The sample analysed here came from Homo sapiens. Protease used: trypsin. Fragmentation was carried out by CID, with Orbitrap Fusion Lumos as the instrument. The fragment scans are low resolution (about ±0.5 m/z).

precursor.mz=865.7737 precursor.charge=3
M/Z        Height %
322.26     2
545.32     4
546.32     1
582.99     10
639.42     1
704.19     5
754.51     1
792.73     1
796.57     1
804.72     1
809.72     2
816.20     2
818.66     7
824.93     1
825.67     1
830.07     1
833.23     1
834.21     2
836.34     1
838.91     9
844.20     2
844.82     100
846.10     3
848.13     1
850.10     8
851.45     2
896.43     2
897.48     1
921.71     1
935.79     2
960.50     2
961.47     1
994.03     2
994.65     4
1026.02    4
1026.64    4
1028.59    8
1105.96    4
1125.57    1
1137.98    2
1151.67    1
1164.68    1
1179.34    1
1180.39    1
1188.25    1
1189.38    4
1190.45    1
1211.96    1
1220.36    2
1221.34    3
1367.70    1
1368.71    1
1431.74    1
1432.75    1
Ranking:
#1 (tmt)-EADFK(tmt)DLETQPHM(ox)QEFR (0.99)
Molecular formula: C108[13C]8H177N27[15N]2O36S
Theoretical neutral mass: 2594.2841 Da
Precursor error: +5.8 ppm
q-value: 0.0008
Precursor neutral mass: 2594.299 Da
Order taken from the database: E1-D3, F4-D6, L7-E8, T9-Q10, P11-E15, F16-R17
Peaks accounted for: b6++ = 582.99 | b10++ = 818.66 | b8++ = 704.19 | y9 = 1189.38 | y14++ = 1026.02 | b3 = 545.32 | y7 = 960.50 | b15++ = 1137.98 | y7 iso1 = 961.47 | b3 iso1 = 546.32 | y9 iso1 = 1190.45